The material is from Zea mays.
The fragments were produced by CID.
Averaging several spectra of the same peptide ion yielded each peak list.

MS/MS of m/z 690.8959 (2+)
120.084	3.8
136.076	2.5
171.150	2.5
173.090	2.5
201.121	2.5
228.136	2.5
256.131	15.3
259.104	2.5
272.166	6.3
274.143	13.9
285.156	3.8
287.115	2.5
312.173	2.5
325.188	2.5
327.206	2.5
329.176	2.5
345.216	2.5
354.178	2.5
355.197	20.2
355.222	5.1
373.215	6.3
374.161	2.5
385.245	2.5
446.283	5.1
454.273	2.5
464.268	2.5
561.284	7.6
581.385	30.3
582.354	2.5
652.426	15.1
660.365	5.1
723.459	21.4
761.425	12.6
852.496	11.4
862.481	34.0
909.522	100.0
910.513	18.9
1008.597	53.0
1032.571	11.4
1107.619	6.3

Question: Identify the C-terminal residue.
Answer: R (arginine).

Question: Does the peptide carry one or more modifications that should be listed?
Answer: No modifications to list.

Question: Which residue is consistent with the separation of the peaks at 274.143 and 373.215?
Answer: Between the peaks lies a gap of 99.072, matching valine (V), for which the residue mass is 99.068.

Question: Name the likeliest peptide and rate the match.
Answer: TATVVGEAAPVLPR [99%]

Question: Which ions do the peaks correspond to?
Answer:
272.166  y2 +PR
385.245  y3 +L
581.385  y5 +PV
652.426  y6 +A
723.459  y7 +A
852.496  y8 +E
909.522  y9 +G
1008.597  y10 +V
1107.619  y11 +V
173.090  b2 +TA
274.143  b3 +T
373.215  b4 +V
256.131  b3-H2O
355.197  b4-H2O
454.273  b5-H2O
345.216  a4
201.121  TV internal
910.513  y9 M+1

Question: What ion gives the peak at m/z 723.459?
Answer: m/z 723.459 represents y7, namely the last 7 residues (AAPVLPR), charge 1+.

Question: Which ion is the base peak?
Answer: At m/z 909.522 the ion is y9, which denotes the last 9 residues (GEAAPVLPR), charge 1+.

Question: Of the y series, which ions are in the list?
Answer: y2, y3, y5, y6, y7, y8, y9, y10 and y11.

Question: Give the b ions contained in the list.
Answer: b2, b3 and b4.